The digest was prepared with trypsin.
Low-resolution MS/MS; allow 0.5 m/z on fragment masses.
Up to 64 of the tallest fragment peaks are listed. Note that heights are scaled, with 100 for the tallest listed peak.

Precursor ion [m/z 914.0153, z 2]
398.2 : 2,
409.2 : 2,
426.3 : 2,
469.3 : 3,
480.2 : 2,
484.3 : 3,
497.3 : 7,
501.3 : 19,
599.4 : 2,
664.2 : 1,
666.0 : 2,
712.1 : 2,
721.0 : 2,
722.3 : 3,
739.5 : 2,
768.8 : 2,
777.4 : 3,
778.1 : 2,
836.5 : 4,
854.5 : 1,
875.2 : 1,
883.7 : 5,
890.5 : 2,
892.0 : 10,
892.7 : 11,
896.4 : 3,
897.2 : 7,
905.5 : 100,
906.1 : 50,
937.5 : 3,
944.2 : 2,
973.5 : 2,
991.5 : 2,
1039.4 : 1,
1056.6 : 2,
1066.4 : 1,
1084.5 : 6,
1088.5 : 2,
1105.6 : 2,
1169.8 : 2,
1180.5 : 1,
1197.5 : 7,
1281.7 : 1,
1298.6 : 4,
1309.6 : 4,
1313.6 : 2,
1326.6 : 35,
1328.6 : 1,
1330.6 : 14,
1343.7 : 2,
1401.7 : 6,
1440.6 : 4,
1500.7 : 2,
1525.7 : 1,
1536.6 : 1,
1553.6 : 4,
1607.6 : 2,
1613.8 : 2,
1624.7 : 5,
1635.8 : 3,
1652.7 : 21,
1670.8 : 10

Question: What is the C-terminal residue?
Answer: Arginine [R].

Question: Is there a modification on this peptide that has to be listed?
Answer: None to report.

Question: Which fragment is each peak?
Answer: {"501.3": "y4", "991.5": "y8", "1105.6": "y9 +N", "1330.6": "y11 +PQ", "1401.7": "y12 +A", "1670.8": "y15 +GLV", "426.3": "b4", "497.3": "b5 +A", "722.3": "b7 +PQ", "836.5": "b8 +N", "937.5": "b9 +T", "1084.5": "b10 +F", "1197.5": "b11 +L", "1326.6": "b12 +E", "1440.6": "b13 +N", "1553.6": "b14 +I", "777.4": "b14++", "1652.7": "b15 +V", "484.3": "y4-NH3", "1309.6": "b12-NH3", "1635.8": "b15-NH3", "1298.6": "a12", "1624.7": "a15"}

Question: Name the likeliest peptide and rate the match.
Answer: RGLVAPQNTFLENIVR
Confidence: confident, 99%

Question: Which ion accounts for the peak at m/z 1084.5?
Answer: m/z 1084.5 is identified as b10, representing the first 10 residues (RGLVAPQNTF), charge 1+.